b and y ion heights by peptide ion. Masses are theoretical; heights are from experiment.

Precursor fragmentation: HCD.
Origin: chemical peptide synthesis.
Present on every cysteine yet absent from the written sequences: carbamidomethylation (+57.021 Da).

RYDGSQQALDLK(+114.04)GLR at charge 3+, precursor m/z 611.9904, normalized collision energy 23
175.119 21 y1
288.203 7 y2
345.224 37 y3
350.727 17 y5^2
354.159 10 b6^2
408.240 12 y6^2
418.188 59 b7^2
453.707 67 b8^2
464.782 26 y7^2
492.220 8 b4
500.301 16 y8^2
510.249 11 b9^2
567.762 14 b10^2
579.252 19 b5
587.362 33 y4
624.304 9 b11^2
700.446 22 y5
707.311 30 b6
745.373 22 b12^2
815.473 100 y6
830.426 9 b14^2
835.369 34 b7
906.406 58 b8
928.557 68 y7
999.595 41 y8
1019.490 18 b9
1127.653 7 y9
1134.517 18 b10
1247.601 9 b11

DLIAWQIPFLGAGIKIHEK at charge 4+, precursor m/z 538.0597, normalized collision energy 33
147.113 5 y1
229.118 29 b2
276.155 6 y2
342.202 23 b3
413.239 19 b4
437.259 18 y12^3
476.782 9 y9^2
526.298 7 y4
533.324 21 y10^2
599.319 11 b5
606.859 18 y11^2
654.393 9 y5
655.385 100 y12^2
711.927 11 y13^2
727.377 8 b6
824.499 12 y7
840.461 1 b7
895.536 6 y8
937.538 3 b17^2
952.557 27 y9
1065.641 16 y10
1212.710 3 y11
1309.763 5 y12

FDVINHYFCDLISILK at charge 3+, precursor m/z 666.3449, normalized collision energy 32
147.113 42 y1
260.197 51 y2
263.103 100 b2
362.171 25 b3
373.281 21 y3
460.313 49 y4
573.397 24 y5
686.481 9 y6
704.868 37 y11^2
761.890 36 y12^2
801.508 22 y7
818.432 40 y13^2
867.966 45 y14^2
889.420 18 b7
925.479 47 y15^2
961.539 24 y8
1108.607 53 y9
1271.670 29 y10
1311.546 8 b10
1408.729 7 y11

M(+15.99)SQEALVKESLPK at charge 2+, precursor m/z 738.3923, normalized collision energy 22
147.113 7 y1
235.075 8 b2
244.166 100 y2
363.133 20 b3
444.282 23 y4
492.176 17 b4
563.213 8 b5
573.324 14 y5
621.359 13 y11^2
664.875 6 y12^2
676.297 16 b6
701.419 26 y6
775.365 16 b7
800.488 20 y7
913.572 16 y8
984.609 33 y9
1032.503 22 b9
1113.651 16 y10
1119.535 8 b10
1232.619 33 b11